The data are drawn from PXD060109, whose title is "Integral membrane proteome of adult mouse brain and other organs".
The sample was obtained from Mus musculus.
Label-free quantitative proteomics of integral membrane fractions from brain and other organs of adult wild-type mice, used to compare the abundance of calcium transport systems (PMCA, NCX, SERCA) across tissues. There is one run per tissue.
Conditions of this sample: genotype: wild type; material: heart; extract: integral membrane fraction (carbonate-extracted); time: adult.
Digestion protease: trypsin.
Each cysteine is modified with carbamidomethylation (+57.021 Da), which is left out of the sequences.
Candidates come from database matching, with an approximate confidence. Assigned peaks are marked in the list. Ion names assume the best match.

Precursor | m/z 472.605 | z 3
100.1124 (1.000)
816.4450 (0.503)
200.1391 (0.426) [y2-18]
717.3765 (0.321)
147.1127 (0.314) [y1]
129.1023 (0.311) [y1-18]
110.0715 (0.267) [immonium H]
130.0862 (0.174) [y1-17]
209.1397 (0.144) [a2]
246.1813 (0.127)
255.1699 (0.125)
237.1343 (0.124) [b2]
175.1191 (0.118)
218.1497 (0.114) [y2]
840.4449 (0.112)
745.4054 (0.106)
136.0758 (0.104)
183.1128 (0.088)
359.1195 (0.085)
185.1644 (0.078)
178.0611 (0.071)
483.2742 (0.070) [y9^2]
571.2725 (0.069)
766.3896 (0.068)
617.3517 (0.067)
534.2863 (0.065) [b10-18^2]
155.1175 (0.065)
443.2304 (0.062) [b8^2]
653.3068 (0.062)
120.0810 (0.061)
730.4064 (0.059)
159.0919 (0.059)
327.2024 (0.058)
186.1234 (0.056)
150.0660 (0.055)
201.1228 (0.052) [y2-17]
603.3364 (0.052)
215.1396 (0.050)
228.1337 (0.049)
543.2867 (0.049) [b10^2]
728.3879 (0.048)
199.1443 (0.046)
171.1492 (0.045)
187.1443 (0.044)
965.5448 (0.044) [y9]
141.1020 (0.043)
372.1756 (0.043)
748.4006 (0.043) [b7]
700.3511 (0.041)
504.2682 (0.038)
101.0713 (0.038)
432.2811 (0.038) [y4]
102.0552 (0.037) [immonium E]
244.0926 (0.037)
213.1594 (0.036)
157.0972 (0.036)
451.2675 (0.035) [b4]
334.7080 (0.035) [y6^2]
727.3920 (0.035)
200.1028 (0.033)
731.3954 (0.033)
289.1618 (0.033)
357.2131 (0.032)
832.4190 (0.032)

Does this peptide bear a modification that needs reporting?
No, none to report.

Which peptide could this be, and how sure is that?
HVITPEAHVTLAK
Assignment confidence: 99%
Alternatives: none

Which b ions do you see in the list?
b2, b4, b7, b8 and b10.

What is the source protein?
Mitochondrial dynamics protein MID49 (Mief2, Q5NCS9), residues 138 to 150.

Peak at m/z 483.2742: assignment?
Ion y9^2 is the peak at m/z 483.2742: the last 9 residues (PEAHVTLAK), charge 2+.

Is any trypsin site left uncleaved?
The peptide contains none.